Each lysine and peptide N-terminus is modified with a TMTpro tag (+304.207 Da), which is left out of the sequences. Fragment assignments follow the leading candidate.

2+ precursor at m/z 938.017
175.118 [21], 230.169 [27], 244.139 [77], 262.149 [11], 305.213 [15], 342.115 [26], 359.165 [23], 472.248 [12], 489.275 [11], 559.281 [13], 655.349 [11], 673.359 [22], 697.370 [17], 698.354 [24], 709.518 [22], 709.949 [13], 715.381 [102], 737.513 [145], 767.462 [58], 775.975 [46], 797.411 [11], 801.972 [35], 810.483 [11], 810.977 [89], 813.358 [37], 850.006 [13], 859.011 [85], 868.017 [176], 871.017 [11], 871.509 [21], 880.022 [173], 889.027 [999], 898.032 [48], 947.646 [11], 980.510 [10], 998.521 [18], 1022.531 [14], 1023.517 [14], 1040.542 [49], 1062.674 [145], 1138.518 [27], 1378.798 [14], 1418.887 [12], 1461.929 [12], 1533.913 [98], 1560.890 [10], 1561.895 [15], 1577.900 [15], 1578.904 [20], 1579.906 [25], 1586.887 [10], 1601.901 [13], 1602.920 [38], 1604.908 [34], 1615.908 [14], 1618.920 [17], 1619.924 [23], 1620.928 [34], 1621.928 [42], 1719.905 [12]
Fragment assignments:
- 175.118: y1
- 342.115: y2
- 813.358: y6
- 1138.518: y9
- 737.513: b1
- 947.646: b3
- 1062.674: b4
- 1418.887: b7
- 709.949: b7 2+
- 1533.913: b8
- 767.462: b8 2+
- 244.139: y2-H3PO4
- 359.165: y3-H3PO4
- 715.381: y6-H3PO4
- 472.248: y8-H3PO4 2+
- 1040.542: y9-H3PO4
- 801.972: b9-H3PO4 2+
- 709.518: a1
- 889.027: p-H3PO4 2+
- 305.213: intact tag
First choice: KPIDSLRDS(+79.97)R - 0.95
Modified residues: phosphorylation on S9
Monoisotopic mass: 1874.0272 Da
Explained intensity: 61%
Precursor neutral mass: 1874.019 Da
Order taken from the database: P2-I3, S5-R7

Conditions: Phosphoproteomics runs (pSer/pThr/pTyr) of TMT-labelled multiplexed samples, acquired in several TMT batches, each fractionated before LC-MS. Sample conditions: fraction: 5. The protease here was trypsin. Fragmentation mode: HCD.